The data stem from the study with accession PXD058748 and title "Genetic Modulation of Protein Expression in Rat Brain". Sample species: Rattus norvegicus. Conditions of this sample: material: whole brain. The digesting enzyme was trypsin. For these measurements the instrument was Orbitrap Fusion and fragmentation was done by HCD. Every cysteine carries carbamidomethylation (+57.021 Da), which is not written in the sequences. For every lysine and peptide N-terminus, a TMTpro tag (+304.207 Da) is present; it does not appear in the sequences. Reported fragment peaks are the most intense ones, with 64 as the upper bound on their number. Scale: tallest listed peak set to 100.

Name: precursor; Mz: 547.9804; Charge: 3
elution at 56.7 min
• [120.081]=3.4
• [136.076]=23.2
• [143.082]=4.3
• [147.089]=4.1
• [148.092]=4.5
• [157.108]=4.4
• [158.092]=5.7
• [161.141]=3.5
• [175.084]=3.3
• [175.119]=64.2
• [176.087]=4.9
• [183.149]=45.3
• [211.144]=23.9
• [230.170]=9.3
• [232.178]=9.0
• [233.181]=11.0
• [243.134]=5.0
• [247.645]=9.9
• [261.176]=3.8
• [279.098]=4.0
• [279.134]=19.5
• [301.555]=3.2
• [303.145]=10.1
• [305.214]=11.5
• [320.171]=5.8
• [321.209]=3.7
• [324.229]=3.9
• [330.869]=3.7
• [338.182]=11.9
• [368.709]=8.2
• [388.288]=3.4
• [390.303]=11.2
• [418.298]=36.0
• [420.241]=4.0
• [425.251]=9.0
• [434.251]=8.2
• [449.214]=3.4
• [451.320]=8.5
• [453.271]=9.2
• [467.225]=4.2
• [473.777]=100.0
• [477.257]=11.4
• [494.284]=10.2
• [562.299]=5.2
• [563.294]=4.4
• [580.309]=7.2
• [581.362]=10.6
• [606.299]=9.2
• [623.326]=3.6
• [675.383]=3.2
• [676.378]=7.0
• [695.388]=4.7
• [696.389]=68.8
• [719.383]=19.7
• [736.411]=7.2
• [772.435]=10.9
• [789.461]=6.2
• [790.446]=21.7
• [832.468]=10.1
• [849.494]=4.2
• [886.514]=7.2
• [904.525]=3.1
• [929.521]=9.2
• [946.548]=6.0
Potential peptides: {"LYDPLLEYRR": "99%"}
Calculated monoisotopic mass: 1640.9211 Da | Bond coverage: 8 of 9 | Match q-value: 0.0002 | Organism: Rattus norvegicus | Observed mass: 1640.919 Da
Fragment annotation:
y7^2	473.777
b3	696.389
y1	175.119
int(PL-28)	183.149
b1	418.298
int(PL)	211.144
immonium Y	136.076
y5-17	719.383
intact tag	305.214
y3-17	477.257
a1	390.303
int(PLLEYR)	772.435
b2	581.362
y3	494.284
y6-17	832.468
y3^2	247.645
y7-17	929.521
y4-17	606.299
int(PLLE)	453.271
y6^2	425.251
y5^2	368.709
y5	736.411
y7	946.548
int(YR)	320.171
y1-17	158.092
int(LEYR)	562.299
int(LE)	243.134
y1-18	157.108
y6	849.494
int(YD)	279.098
int(PLL)	324.229
y4	623.326
int(EYR)	449.214